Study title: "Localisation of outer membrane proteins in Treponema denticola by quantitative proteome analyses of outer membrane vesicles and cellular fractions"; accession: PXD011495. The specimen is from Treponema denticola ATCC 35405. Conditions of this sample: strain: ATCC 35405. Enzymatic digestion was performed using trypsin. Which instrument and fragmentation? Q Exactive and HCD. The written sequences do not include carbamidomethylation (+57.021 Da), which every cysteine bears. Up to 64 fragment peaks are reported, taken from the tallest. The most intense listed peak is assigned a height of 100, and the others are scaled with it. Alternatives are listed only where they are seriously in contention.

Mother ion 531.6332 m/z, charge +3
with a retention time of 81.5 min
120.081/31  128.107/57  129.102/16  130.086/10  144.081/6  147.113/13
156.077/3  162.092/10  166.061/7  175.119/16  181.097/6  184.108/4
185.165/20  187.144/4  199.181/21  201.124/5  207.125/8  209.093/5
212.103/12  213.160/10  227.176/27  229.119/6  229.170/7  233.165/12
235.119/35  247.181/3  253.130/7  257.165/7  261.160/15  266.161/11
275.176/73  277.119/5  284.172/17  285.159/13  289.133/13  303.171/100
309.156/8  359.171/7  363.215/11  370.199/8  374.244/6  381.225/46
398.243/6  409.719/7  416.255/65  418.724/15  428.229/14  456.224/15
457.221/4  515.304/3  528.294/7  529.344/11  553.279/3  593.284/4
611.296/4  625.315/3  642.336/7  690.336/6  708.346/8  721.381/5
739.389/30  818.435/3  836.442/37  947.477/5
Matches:
1. [Acetyl]-LFLLVEPPNFPHK: probable
Monoisotopic mass: 1591.8763 Da
Precursor error: +1.0 ppm
Share of listed intensity explained: 85%
Bond coverage: 10 of 12
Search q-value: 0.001
Protein: Uncharacterized protein (TDE_1944, Q73LC1)
Position in protein: 66-78
Protein's organism: Treponema denticola
Order taken from the database: L1-F2, V5-E6
Marked peaks: {"imm. F": 120.08, "a1": 128.11, "y1-H2O": 129.10, "y1-NH3": 130.09, "y1": 147.11, "internal PN-CO": 184.11, "internal LV-CO": 185.17, "internal LL-CO": 199.18, "internal VE-CO": 201.12, "internal PH-CO": 207.13, "internal PN": 212.10, "internal LV": 213.16, "internal LL": 227.18, "internal VE": 229.12, "internal FL-CO": 233.17, "internal PH": 235.12, "internal FL": 261.16, "y2-H2O": 266.16, "a2": 275.18, "y2": 284.17, "b2-H2O": 285.16, "b2": 303.17, "internal PPN": 309.16, "internal PNF": 359.17, "y3-H2O": 363.22, "y6++": 370.20, "internal FLL": 374.24, "y3": 381.23, "b3-H2O": 398.24, "b3": 416.26, "y7++": 418.72, "internal PPNF": 456.22, "y4": 528.29, "b4": 529.34, "internal PPNFP": 553.28, "internal PNFPH": 593.28, "y5-NH3": 625.32, "y5": 642.34, "internal PPNFPH": 690.34, "y6": 739.39, "y7": 836.44, "y8-H2O": 947.48}